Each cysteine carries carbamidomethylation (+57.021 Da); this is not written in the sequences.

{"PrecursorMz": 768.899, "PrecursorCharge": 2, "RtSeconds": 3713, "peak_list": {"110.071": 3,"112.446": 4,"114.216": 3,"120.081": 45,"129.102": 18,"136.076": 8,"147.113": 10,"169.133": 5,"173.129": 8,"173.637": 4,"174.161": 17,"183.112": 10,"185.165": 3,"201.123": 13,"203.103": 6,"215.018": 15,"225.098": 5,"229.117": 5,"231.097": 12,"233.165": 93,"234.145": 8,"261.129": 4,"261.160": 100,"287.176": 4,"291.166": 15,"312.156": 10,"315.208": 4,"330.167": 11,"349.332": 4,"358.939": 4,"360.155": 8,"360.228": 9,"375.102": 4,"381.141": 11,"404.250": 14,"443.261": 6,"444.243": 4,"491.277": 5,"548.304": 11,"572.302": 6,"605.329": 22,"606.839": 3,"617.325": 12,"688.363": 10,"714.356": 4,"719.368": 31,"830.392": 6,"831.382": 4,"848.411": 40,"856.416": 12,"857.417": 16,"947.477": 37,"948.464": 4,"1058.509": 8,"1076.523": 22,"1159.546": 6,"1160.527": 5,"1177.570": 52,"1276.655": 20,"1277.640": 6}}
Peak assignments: 261.160: b2; 233.165: a2; 1177.570: y12; 120.081: imm F; 848.411: y9; 947.477: y10; 719.368: y8; 1076.523: y11; 605.329: y7; 129.102: y1-H2O; 291.166: y3; 404.250: y4; 201.123: internal-VT; 231.097: internal-TE; 330.167: internal-VTE; 548.304: y6; 312.156: internal-VTE-H2O; 147.113: y1; 183.112: internal-VT-H2O; 360.228: b3; 173.129: internal-VT-CO; 1058.509: y11-H2O; 234.145: y2; 572.302: b5-H2O; 203.103: internal-TE-CO; 443.261: b4-H2O; 830.392: y9-H2O; 229.117: internal-EV; 831.382: y9-NH3
Suggested sequence: FLVTEVENGGSLGSK
Match probability: 99%
Alternative assignments: none
PTMs: none | Molecular formula: C67H109N17O24 | Theoretical neutral mass: 1535.7831 Da | Neutral mass: 1535.783 Da | Order taken from the database: F1-L2, G10-S11

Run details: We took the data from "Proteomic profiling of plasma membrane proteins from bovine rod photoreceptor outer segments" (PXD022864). The study's record names Bos taurus and Mus musculus. Sample conditions: material: retina serial section; section number: 6. Enzymatic digestion was performed using trypsin. Tandem mass spectra were obtained on Q Exactive HF by means of HCD fragmentation.